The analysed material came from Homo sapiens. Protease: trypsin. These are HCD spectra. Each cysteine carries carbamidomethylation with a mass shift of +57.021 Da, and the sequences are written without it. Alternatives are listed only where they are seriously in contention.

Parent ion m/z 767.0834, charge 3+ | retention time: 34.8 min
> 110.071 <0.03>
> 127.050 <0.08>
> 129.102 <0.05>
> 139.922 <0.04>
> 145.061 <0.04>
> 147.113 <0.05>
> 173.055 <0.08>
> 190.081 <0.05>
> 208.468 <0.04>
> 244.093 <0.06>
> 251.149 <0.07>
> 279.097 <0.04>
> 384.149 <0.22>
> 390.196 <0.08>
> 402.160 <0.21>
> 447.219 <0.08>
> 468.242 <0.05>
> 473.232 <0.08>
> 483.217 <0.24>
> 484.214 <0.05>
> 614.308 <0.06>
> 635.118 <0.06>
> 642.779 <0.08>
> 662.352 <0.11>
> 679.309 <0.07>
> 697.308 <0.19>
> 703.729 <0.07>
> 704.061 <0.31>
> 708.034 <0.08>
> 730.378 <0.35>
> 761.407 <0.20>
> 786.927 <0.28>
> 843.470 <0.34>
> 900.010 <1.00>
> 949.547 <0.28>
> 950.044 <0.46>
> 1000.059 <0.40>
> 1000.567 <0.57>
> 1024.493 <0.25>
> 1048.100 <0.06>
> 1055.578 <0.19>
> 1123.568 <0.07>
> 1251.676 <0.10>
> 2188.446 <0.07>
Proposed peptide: GDQTVLILHAKVAQKSYGNEK, 99%
Molecular formula: C101H167N29O32 | Error: -2.1 ppm | From protein: Recombining binding protein suppressor of hairless (RBPJ, Q06330) | Residues: 44-64 | Taxon: Homo sapiens
Fragment assignments: 147.11 -> y1, 390.20 -> y3, 447.22 -> y4, 697.31 -> y6, 1024.49 -> y9, 1123.57 -> y10, 1251.68 -> y11, 730.38 -> y13 2+, 786.93 -> y14 2+, 843.47 -> y15 2+, 900.01 -> y16 2+, 949.55 -> y17 2+, 1000.06 -> y18 2+, 173.06 -> b2, 402.16 -> b4, 614.31 -> b6, 129.10 -> y1-H2O, 679.31 -> y6-H2O, 1055.58 -> y19-NH3 2+, 384.15 -> b4-H2O, 483.22 -> b5-H2O, 145.06 -> a2, 761.41 -> p-NH3 3+, 244.09 -> int(DQ), 251.15 -> int(LH), 110.07 -> Imm-H, 950.04 -> y17 2+ isotope, 1000.57 -> y18 2+ isotope